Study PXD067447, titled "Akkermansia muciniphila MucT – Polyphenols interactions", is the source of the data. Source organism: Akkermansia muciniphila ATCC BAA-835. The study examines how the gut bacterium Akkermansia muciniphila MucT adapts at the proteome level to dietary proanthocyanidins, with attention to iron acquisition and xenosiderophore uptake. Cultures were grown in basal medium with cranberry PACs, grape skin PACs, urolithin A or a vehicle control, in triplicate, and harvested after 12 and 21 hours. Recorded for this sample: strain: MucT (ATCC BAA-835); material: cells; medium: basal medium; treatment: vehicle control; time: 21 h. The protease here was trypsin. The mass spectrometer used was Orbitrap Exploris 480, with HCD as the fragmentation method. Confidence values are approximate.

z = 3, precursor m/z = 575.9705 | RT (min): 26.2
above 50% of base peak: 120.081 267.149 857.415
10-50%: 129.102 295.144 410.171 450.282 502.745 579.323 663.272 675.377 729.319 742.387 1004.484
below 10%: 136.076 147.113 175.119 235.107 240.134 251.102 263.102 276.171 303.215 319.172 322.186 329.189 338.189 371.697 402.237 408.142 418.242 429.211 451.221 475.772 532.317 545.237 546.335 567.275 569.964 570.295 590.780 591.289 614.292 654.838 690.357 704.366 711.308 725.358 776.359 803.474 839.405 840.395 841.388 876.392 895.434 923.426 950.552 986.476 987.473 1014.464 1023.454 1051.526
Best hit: RDFEDIFKEKVGSR
Estimated confidence: 99%
Precursor error: +2.9 ppm | From protein: Nucleotidyl transferase domain-containing protein (Amuc_0031, B2UL89) | Residues: 43-56 | Species: Akkermansia muciniphila | Order not shown by the fragments: R1-D5, G12-S13
Labelled peaks: 120.081: Imm-F, 175.119: y1, 319.172: y3, 329.189: y6-H2O++, 338.189: y6++, 402.237: y7++, 418.242: y4, 475.772: y8++, 532.317: y9++, 546.335: y5, 569.964: prec-H2O+++, 570.295: prec-NH3+++, 590.780: b9++, 654.838: b10++, 663.272: b5, 675.377: y6, 704.366: b11++, 776.359: b6, 803.474: y7, 895.434: a7, 923.426: b7, 950.552: y8, 1051.526: b8
Likely interfering peptide: FFDYEFRK [z=2] - 147.113: y1, 295.144: b2, 303.215: y2, 410.171: b3, 450.282: y3, 579.323: y4, 742.387: y5, 857.415: y6, 1004.484: y7